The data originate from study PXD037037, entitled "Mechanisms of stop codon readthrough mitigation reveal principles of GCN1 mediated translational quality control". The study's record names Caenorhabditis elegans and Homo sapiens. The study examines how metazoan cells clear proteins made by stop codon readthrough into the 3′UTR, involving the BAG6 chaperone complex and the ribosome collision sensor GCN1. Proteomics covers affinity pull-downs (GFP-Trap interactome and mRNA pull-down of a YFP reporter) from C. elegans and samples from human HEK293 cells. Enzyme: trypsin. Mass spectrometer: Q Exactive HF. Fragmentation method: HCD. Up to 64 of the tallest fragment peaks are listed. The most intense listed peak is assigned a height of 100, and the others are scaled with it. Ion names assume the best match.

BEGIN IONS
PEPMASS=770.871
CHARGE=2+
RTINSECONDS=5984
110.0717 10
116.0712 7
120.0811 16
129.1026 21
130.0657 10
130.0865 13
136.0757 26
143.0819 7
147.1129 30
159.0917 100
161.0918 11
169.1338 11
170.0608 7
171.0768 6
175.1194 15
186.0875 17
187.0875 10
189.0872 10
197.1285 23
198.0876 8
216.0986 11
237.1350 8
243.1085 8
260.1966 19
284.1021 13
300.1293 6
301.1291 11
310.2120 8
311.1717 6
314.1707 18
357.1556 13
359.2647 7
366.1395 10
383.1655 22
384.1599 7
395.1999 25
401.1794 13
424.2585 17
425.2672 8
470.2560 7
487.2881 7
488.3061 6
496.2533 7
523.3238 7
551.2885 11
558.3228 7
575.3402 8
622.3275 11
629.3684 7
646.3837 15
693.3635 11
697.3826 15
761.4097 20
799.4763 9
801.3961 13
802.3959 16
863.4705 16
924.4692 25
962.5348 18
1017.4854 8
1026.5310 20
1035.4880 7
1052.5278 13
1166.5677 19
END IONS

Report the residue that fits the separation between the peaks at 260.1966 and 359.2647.
For a gap of 99.0681, the match is valine (V), with residue mass 99.0684.

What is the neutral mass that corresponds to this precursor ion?
The neutral mass is 1539.727 Da, from (m/z − 1.00728) × 2.

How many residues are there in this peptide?
Length: 13 residues.

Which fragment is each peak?
y1-H2O 129.1026
y1-NH3 130.0865
immonium Y 136.0757
y1 147.1129
immonium W 159.0917
a2 161.0918
b2-H2O 171.0768
b2 189.0872
y2 260.1966
b3-H2O 357.1556
y3 359.2647
y4 488.3061
y5 575.3402
y6 646.3837
y7 761.4097
y8 924.4692
y9 1052.5278
y10 1166.5677

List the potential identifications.
1. STWNQYDASEVLK | 99%

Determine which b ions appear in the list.
b2.

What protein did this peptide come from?
S-formylglutathione hydrolase (CELE_Y48G10A.1, G5EF86, Caenorhabditis elegans), residues 199 to 211.

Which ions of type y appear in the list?
y1, y2, y3, y4, y5, y6, y7, y8, y9 and y10.